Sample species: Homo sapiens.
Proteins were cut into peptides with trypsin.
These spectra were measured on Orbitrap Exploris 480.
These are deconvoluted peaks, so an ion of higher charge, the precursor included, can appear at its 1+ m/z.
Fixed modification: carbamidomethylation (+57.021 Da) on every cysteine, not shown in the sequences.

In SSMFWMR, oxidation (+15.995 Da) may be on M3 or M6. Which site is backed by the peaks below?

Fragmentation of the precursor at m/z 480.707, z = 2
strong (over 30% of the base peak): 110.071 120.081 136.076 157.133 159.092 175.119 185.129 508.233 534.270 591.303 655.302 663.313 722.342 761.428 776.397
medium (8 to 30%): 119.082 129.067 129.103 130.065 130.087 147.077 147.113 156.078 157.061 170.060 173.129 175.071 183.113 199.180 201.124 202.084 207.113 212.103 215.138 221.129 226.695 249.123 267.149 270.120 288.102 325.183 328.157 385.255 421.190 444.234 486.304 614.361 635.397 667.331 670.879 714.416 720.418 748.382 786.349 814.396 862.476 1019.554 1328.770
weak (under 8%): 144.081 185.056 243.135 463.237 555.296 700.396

M6 carries the modification: SSMFWM[+15.9949]R. M6 accounts for y4^2 at 328.157, y3 at 508.233 and y4 at 655.302, which M3 cannot do.

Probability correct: 95%
Marked peaks: F immonium (120.081); a2 (147.077); b2-H2O (157.061); W immonium (159.092); b2 (175.071); y1 (175.119); b3-H2O (288.102); y4^2 (328.157); y3-CH4SO (444.234); y3 (508.233); y4-CH4SO (591.303); y4 (655.302); y5-CH4SO (722.342); y5 (786.349)